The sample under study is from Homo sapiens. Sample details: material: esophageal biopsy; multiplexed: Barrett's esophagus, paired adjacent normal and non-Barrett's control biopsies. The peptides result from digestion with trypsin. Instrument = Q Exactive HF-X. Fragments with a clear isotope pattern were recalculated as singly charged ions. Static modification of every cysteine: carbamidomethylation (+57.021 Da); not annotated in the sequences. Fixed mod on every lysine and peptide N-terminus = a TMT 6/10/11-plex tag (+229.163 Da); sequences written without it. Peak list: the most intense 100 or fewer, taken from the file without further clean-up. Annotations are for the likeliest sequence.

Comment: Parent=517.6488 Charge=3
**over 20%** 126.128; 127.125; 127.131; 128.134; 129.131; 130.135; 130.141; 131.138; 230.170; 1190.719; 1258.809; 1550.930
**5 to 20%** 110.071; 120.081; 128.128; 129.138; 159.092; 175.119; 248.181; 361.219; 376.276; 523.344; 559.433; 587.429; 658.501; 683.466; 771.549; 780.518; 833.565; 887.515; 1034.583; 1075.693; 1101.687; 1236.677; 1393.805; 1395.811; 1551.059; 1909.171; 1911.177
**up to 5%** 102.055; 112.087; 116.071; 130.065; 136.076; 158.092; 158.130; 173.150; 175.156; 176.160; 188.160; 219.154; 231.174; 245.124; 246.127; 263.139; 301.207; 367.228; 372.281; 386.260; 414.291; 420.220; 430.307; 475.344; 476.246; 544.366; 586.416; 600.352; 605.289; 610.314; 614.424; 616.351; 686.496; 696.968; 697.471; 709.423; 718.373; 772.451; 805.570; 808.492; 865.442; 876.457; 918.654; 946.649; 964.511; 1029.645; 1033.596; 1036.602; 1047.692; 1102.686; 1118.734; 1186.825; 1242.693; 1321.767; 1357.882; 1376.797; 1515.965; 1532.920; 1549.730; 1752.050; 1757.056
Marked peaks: Imm-E 102.06, Imm-R-NH3 112.09, Imm-F 120.08, reporter 126.13, reporter 127.13, reporter 127.13, reporter 128.13, reporter 128.13, reporter 129.13, reporter 129.14, reporter 130.14, reporter 130.14, reporter 131.14, y1-NH3 158.09, y1 175.12, intact tag 230.17, intact tag M+1 231.17, y2-NH3 245.12, y3 361.22, y4 476.25, a1 559.43, b1 587.43, y5 605.29, a2 658.50, b2 686.50, y6 718.37, a3 805.57, b3 833.57, y7 865.44, a4 918.65, b4 946.65, y8 964.51, a5 1047.69, b5 1075.69, b6 1190.72, prec 1550.93
Best match: KVFIEDVSR (confidence 99%)
Modifications: only the fixed ones | Molecular formula: C65[13C]8H121N15[15N]2O19 | Calculated mass: 1549.9234 Da | Precursor mass error: +0.8 ppm | Bonds covered: 7 of 8 | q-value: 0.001 | Protein match: Argininosuccinate synthase (ASS1, P00966) | Location: 58-66 | Protein's organism: Homo sapiens | Neutral mass: 1549.925 Da